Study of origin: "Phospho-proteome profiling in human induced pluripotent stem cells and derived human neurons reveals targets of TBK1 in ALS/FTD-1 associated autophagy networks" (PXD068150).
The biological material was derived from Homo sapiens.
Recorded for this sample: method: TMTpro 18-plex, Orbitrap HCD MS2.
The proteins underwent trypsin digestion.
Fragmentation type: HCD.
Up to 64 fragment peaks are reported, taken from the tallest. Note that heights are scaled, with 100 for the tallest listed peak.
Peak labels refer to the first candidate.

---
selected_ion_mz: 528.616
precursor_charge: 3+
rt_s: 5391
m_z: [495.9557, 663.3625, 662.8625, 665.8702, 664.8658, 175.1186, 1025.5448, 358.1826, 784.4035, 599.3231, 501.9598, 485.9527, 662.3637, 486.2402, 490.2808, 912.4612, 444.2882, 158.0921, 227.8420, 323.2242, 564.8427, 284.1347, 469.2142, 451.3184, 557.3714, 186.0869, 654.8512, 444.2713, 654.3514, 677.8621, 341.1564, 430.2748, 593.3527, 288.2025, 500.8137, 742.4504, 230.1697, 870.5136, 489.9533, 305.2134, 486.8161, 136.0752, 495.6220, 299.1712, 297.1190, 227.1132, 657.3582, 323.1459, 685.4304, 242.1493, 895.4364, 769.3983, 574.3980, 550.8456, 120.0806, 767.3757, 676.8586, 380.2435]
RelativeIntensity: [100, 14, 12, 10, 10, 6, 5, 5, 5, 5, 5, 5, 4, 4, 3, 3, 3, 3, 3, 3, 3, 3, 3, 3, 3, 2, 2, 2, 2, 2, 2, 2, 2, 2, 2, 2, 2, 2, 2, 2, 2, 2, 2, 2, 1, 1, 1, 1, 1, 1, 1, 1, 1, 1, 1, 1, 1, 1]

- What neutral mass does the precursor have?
  First m/z − 1.00728, then × 3: 1582.826 Da.

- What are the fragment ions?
  175.1186 y_1, 574.3980 b_2, 380.2435 b_4(2+), 444.2713 b_5(2+), 500.8137 b_6(2+), 564.8427 b_7(2+), 593.3527 b_8(2+), 158.0921 y_1-NH3, 358.1826 y_4-H3PO4, 486.2402 y_5-H3PO4, 599.3231 y_6-H3PO4, 784.4035 y_8-H3PO4, 912.4612 y_9-H3PO4, 1025.5448 y_10-H3PO4, 557.3714 b_2-NH3, 685.4304 b_3-NH3, 742.4504 b_4-NH3, 870.5136 b_5-NH3, 495.9557 parent-H3PO4(3+), 186.0869 int(QG), 242.1493 int(LQ), 299.1712 int(LQG), 305.2134 intact tag

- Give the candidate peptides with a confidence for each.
  (tmtpro)-RLQGQLQGGS(ph)R
Probability correct: 0.99